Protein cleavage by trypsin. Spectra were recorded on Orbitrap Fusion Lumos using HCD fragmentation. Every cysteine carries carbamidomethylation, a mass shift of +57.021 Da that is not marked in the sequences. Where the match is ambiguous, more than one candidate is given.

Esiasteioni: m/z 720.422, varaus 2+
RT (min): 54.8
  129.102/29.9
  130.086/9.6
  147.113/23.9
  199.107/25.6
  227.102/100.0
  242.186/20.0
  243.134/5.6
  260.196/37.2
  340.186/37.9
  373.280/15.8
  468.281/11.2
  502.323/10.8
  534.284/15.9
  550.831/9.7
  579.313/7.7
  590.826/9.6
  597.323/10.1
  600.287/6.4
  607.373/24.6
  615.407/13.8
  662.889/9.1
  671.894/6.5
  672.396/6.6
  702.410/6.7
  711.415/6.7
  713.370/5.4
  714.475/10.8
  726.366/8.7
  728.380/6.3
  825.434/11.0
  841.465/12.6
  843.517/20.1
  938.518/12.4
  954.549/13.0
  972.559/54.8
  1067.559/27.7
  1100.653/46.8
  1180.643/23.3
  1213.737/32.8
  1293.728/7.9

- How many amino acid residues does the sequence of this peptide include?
  It contains 12 residues.

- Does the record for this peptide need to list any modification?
  No, nothing to report.

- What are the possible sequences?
  1. PEIKEEVLEILK 99%

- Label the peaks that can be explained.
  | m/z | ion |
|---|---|
| 129.102 | y1-H2O |
| 130.086 | y1-NH3 |
| 147.113 | y1 |
| 199.107 | a2 |
| 227.102 | b2 |
| 242.186 | y2-H2O |
| 243.134 | EI internal |
| 260.196 | y2 |
| 340.186 | b3 |
| 373.280 | y3 |
| 468.281 | b4 |
| 502.323 | y4 |
| 534.284 | b9++ |
| 550.831 | y9++ |
| 579.313 | b5-H2O |
| 590.826 | b10++ |
| 597.323 | b5 |
| 607.373 | y10++ |
| 615.407 | y5 |
| 662.889 | y11-H2O++ |
| 671.894 | y11++ |
| 672.396 | y11++ isotope |
| 711.415 | precursor-H2O++ |
| 714.475 | y6 |
| 726.366 | b6 |
| 825.434 | b7 |
| 843.517 | y7 |
| 938.518 | b8 |
| 954.549 | y8-H2O |
| 972.559 | y8 |
| 1067.559 | b9 |
| 1100.653 | y9 |
| 1180.643 | b10 |
| 1213.737 | y10 |
| 1293.728 | b11 |

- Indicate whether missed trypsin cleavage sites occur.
  1 left uncut: after K4.